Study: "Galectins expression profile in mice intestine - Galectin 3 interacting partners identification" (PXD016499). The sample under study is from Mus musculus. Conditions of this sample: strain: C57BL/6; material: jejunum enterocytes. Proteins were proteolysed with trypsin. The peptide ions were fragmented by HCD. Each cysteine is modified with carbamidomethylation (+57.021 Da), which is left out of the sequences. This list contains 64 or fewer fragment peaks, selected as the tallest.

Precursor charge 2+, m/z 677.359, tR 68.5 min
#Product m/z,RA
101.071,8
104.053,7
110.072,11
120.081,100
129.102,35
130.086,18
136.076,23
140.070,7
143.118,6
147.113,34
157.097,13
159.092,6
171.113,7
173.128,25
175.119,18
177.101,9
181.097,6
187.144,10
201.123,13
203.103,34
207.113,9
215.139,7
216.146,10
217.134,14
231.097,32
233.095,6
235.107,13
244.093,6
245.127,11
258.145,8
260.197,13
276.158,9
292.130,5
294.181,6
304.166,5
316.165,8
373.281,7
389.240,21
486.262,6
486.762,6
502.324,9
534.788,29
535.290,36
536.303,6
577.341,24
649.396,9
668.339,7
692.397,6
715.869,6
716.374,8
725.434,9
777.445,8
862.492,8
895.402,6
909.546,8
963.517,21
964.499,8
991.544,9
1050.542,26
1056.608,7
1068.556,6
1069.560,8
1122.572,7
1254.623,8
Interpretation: VGFSGEQFILEK, almost certain
Mods: none
Intensity explained: 38%
Neutral mass: 1352.703 Da
Fragment ions: {"immonium F": 120.08, "a2": 129.10, "y1": 147.11, "y9": 1050.54, "y8": 963.52, "y3": 389.24, "y1-NH3": 130.09, "b2": 157.10, "y5": 649.40, "y4": 502.32, "y2": 276.16, "y2-H2O": 258.15, "y6": 777.45, "immonium Q": 101.07, "internal-GFS": 292.13, "b3": 304.17}